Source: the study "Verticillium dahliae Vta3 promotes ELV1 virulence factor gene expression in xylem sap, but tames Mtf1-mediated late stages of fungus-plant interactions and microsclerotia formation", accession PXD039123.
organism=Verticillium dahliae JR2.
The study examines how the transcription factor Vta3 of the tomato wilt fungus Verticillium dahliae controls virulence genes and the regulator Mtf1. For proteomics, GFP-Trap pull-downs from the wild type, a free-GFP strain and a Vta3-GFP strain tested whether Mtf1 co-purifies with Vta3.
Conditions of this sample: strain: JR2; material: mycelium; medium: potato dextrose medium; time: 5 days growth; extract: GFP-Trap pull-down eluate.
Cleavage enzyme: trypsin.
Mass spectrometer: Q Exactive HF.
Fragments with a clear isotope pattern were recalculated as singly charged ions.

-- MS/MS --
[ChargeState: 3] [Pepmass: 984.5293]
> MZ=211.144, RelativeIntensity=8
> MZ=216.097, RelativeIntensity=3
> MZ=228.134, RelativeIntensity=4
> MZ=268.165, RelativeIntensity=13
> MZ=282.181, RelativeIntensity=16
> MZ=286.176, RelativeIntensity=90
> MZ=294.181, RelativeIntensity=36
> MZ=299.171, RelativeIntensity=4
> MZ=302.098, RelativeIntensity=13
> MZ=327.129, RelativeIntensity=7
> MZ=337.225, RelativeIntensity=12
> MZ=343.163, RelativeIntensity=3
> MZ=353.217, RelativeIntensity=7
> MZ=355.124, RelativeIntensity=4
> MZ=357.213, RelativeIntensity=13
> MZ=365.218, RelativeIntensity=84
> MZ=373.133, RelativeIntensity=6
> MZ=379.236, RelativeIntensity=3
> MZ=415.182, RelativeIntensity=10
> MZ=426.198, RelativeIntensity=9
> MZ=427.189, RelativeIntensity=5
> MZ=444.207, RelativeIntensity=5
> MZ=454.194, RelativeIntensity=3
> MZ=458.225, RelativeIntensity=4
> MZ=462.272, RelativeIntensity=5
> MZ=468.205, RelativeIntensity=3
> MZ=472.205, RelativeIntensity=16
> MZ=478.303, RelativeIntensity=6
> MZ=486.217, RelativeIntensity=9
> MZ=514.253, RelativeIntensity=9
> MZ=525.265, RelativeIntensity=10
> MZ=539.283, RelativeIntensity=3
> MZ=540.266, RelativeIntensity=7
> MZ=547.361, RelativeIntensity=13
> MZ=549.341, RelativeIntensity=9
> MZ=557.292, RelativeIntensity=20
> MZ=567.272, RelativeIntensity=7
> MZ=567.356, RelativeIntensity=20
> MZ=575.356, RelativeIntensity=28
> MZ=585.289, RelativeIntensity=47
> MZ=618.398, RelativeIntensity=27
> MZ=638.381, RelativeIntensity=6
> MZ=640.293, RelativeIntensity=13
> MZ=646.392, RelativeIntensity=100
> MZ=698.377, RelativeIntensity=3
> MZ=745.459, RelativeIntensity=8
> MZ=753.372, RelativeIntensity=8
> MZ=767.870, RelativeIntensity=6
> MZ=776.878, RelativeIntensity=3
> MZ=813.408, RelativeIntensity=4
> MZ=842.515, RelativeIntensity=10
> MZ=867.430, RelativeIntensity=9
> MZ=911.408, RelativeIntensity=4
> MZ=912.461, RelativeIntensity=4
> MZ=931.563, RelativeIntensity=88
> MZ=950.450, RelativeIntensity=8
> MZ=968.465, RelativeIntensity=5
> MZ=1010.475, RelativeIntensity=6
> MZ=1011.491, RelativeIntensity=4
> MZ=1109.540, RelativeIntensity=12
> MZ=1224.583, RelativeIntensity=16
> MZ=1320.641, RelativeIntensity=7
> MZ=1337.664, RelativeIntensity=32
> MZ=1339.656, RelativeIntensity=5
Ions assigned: {"286.176": "y3 +PVA", "357.213": "y4 +A", "567.356": "y6 +PL", "638.381": "y7 +A", "931.563": "y10 +PPV", "343.163": "b4", "472.205": "b5 +E", "585.289": "b6 +I", "911.408": "b9 +PND", "1010.475": "b10 +V", "1109.540": "b11 +V", "1224.583": "b12 +D", "1337.664": "b13 +L", "268.165": "y3-H2O", "454.194": "b5-H2O", "567.272": "b6-H2O", "1320.641": "b13-NH3", "444.207": "a5", "557.292": "a6", "282.181": "int(APL)", "294.181": "int(VPP)", "299.171": "int(ANL)", "302.098": "int(N(+0.98)GE)", "327.129": "int(PND)", "353.217": "int(APLA)", "365.218": "int(PPVA)", "373.133": "int(AN(+0.98)GE)", "379.236": "int(PLAP)", "415.182": "int(N(+0.98)GEI)", "426.198": "int(PNDV)", "462.272": "int(PPVAP)", "478.303": "int(PVAPL)", "525.265": "int(PNDVV)", "549.341": "int(PVAPLA)", "575.356": "int(PPVAPL)", "640.293": "int(PNDVVD)"}
Ranking:
* VAN(+0.98)GEIPNDVVDLNTAANLVPPVAPLAPVA (prob. 85%)
Calculated monoisotopic mass: 2950.5652 Da
Precursor mass error: +0.3 ppm
Explained intensity: 70%
Cleavages seen: 13 of 29
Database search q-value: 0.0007
Observed mass: 2950.566 Da
Order not fixed by the main ion series: V1-G4, P7-D9, N14-V20, P21-V23, P25-L26, P28-A30